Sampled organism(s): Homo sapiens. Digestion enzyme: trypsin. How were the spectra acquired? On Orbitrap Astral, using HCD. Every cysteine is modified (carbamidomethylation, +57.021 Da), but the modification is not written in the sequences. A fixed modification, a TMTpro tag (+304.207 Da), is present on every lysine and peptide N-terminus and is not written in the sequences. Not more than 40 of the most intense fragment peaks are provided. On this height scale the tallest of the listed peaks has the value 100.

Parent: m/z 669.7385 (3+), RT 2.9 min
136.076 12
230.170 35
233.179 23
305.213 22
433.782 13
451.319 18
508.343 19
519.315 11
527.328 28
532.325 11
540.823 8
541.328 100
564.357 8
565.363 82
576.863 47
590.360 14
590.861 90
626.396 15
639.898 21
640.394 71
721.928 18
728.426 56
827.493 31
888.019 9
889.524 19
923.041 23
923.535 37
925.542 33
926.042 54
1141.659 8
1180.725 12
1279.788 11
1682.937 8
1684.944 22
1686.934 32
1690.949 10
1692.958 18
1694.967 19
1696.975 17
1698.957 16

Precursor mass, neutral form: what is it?
It comes to 2006.194 Da, via (m/z − 1.00728) × 3.

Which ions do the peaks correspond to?
y1 +K: 451.319
y2 +G: 508.343
y3 +G: 565.363
y4 +Y: 728.426
y5 +V: 827.493
y9: 1141.659
b2^2 +KE: 433.782
b5^2 +GGT: 541.328
b6 +V: 1180.725
b6^2: 590.861
b7 +V: 1279.788
b7^2: 640.394
b8^2 +Y: 721.928
b5-H2O^2: 532.325
imm(Y): 136.076
intact tag: 305.213

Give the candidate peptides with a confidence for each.
1) KEGGTVVYGGK [99%]

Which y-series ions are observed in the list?
y1, y2, y3, y4, y5 and y9.